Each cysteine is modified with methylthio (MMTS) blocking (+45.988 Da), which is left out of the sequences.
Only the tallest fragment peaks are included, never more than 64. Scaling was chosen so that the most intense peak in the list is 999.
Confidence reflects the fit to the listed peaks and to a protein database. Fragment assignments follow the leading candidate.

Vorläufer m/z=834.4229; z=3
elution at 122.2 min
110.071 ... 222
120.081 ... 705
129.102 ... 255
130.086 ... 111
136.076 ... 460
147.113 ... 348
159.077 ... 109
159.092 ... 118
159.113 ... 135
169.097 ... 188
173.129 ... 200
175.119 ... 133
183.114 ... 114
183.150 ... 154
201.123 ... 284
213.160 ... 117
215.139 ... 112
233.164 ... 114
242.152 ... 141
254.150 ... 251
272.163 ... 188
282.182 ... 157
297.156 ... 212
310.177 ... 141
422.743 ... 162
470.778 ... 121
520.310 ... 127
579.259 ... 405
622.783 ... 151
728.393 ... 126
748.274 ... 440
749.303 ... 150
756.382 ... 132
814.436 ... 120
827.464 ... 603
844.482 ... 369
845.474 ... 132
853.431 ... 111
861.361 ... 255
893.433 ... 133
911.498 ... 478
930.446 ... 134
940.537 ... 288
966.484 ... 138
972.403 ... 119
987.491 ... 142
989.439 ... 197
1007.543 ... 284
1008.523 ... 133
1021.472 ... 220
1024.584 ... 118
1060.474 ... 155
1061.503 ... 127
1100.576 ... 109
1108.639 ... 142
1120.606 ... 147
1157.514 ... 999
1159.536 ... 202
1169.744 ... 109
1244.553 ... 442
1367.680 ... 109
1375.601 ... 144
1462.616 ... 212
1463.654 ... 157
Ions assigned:
- y1-H2O, 129.102
- y1-NH3, 130.086
- immonium Y, 136.076
- y1, 147.113
- internal-SA, 159.077
- internal-PA, 169.097
- a2, 173.129
- b2-H2O, 183.114
- b2, 201.123
- internal-VI, 213.160
- internal-LQ, 242.152
- b3-H2O, 254.150
- b3, 272.163
- internal-PAQ, 297.156
- y2, 310.177
- y10²⁺, 579.259
- y11²⁺, 622.783
- b8, 728.393
- y6, 748.274
- b9, 827.464
- y7, 861.361
- b10, 940.537
- y8-NH3, 972.403
- y8, 989.439
- y9, 1060.474
- b12-H2O, 1108.639
- y10, 1157.514
- y11, 1244.553
- y12, 1375.601
- y13, 1462.616
Ranked matches:
#1 ISALQSAGVIVSMSPAQLGTCMYK | highly likely
Mass error: +10.8 ppm; Bond coverage: 15 of 23; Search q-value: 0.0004; Protein: Succinate--CoA ligase [ADP/GDP-forming] subunit alpha, mitochondrial (Suclg1, P13086); Residues whose order the peaks leave open: I1-S2, L4-G8, G19-M22

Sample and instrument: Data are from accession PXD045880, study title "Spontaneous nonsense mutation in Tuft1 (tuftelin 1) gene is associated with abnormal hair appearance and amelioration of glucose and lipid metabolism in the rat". The sample material stems from Rattus norvegicus. Sample details: strain: BXH6 recombinant inbred; material: liver; genotype: wild type. Protease for the digest: trypsin. How were the spectra acquired? On Orbitrap Exploris 480, using HCD.